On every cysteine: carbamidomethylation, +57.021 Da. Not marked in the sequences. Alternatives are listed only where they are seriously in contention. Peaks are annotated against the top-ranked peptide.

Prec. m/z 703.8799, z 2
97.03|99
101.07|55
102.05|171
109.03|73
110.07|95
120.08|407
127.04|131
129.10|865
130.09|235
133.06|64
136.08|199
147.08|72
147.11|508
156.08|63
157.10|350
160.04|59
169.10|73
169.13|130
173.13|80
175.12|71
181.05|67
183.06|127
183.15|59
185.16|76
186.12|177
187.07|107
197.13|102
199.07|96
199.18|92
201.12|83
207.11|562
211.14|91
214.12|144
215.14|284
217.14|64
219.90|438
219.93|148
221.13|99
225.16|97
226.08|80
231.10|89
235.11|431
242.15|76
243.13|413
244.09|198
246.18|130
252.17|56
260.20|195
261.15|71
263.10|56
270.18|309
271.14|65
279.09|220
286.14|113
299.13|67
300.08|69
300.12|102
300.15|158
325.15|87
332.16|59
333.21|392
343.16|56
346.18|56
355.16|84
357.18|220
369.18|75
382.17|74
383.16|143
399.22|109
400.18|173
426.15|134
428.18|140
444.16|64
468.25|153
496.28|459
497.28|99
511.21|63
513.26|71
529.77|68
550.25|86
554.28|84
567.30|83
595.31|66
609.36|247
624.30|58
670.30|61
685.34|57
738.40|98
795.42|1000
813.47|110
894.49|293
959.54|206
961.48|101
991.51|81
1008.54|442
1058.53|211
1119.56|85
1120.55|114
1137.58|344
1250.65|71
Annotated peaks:
147.11 y1 +K
246.18 y2 +V
333.21 y3 +S
496.28 y4 +Y
609.36 y5 +I
738.40 y6 +E
795.42 y7 +G
894.49 y8 +V
1008.54 y9 +N
1137.58 y10 +E
1250.65 y11 +I
157.10 b2 +GV
270.18 b3 +I
399.22 b4 +E
513.26 b5 +N
130.09 y1-17
991.51 y9-17
1119.56 y10-18
1120.55 y10-17
252.17 b3-18
595.31 b6-17
129.10 a2
186.12 NV-28 internal
187.07 GE internal
214.12 NV internal
215.14 IE-28 internal
226.08 EN-18 internal
243.13 IE internal
244.09 EN internal
271.14 NVG internal
286.14 VGE internal
300.15 GEI internal
325.15 ENV-18 internal
343.16 ENV internal
357.18 IEN internal
400.18 ENVG internal
102.05 imm. E
136.08 imm. Y
Candidate sequences:
  GVIENVGEIYSVK | 99%
Chemical formula: C63H103N15O21
Error: -0.0 ppm
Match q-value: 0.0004
Neutral mass: 1405.745 Da
Order not shown by the fragments: G1-V2

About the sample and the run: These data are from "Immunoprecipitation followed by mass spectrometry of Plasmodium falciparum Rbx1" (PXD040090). Biological source: Plasmodium falciparum 3D7. Interaction partners of the Plasmodium falciparum RING-box protein Rbx1 were identified by Myc-Trap immunoprecipitation from parasites episomally expressing myc-tagged PfRbx1. Wild type D10 parasites processed the same way served as the control, with three experiments each. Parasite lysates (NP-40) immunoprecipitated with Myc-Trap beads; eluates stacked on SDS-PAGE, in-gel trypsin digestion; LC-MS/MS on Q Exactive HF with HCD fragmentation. Experimental condition: treatment: Myc-Trap immunoprecipitation; extract: anti-Myc immunoprecipitate eluate. Cleaved with trypsin. Mass spectrometer Q Exactive HF, fragmentation HCD.